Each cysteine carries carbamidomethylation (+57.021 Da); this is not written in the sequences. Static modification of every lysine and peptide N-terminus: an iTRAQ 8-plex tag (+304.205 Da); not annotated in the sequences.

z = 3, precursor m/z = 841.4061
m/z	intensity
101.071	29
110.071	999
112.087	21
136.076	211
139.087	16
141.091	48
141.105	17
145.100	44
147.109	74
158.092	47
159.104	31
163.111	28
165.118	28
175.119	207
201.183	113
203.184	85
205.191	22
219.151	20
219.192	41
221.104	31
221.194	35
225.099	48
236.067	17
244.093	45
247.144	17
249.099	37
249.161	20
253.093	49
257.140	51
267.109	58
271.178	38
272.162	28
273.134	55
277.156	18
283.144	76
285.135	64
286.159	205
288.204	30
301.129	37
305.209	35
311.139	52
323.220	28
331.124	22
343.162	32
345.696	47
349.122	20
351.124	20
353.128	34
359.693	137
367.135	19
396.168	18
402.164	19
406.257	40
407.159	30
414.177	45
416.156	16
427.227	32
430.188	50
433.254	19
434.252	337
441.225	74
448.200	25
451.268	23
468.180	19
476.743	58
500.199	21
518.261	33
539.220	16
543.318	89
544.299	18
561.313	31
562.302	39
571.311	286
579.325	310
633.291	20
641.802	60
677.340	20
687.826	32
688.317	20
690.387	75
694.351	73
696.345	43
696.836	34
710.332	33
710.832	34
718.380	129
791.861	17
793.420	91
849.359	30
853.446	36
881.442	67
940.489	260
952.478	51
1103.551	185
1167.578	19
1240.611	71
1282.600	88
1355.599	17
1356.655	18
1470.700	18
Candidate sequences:
- EHFYATNDHYFVDQYLR 99%
Elemental formula: C110[13C]7H160N29[15N]O33
Calculated mass: 2521.1969 Da
Precursor mass error: -0.2 ppm
Explained intensity: 79%
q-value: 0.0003
Measured neutral mass: 2521.196 Da
Stretches of unproven order: T6-N7
Fragment matches:
101.071 → Imm-Q
110.071 → Imm-H
112.087 → Imm-R-17
136.076 → Imm-Y
158.092 → y1-17
175.119 → y1
225.099 → internal-DH-28
244.093 → internal-DQ
247.144 → internal-FV
253.093 → internal-DH
257.140 → internal-HF-28
271.178 → y2-17
273.134 → internal-HY-28
277.156 → b2-18^2
283.144 → internal-FY-28
285.135 → internal-HF
286.159 → b2^2
288.204 → y2
301.129 → internal-HY
305.209 → intact tag
311.139 → internal-FY
331.124 → internal-TND
343.162 → internal-VDQ
359.693 → b3^2
367.135 → internal-NDH
402.164 → internal-ATND
406.257 → a1
416.156 → internal-DHY
433.254 → y3-18
434.252 → b1
441.225 → b4^2
448.200 → internal-HFY
451.268 → y3
468.180 → internal-TNDH
476.743 → b5^2
518.261 → b6-18^2
543.318 → a2
561.313 → y4-18
562.302 → y4-17
571.311 → b2
579.325 → y4
633.291 → b8-17^2
641.802 → b8^2
690.387 → a3
694.351 → y5
710.332 → b9^2
710.832 → b9^2 13C
718.380 → b3
791.861 → b10^2
793.420 → y6
853.446 → a4
881.442 → b4
940.489 → y7
952.478 → b5
1103.551 → y8
1167.578 → b7
1240.611 → y9
1282.600 → b8

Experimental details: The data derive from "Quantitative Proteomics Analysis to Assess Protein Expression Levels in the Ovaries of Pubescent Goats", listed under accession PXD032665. The origin of the sample is Capra hircus. The sample: strain: Anhui white goat; material: ovary; itraq mix: prepubertal and pubertal ovaries. Cleaved with trypsin. Instrument used: Q Exactive HF.